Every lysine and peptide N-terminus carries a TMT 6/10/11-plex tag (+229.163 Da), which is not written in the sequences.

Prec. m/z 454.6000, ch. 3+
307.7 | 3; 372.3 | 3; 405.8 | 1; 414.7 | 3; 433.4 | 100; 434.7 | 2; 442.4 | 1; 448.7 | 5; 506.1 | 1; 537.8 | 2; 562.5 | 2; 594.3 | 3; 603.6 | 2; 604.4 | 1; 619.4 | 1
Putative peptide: LRDEIM(+15.99)ALR
Probability: 90%
Elemental formula: C55[13C]4H105N16[15N]O17S
Precursor error: +6.0 ppm
Matched intensity: 12%
Backbone bonds with an ion: 4 of 8
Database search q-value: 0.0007
Protein: Dystonin (DST, Q03001)
Location: 469-477
Order not shown by the fragments: L1-D3, I5-A7
Assigned peaks: {"448.7": "prec-H2O³⁺", "307.7": "b(3)²⁺", "372.3": "b(4)²⁺", "594.3": "b(8)²⁺", "537.8": "b(7)²⁺"}

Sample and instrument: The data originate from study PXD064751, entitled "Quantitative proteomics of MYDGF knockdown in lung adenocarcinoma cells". The sample was obtained from Homo sapiens. The protein sample was treated with trypsin for digestion. MS/MS on Orbitrap Fusion Lumos, fragmentation by CID. Fragment tolerance: 0.5 m/z.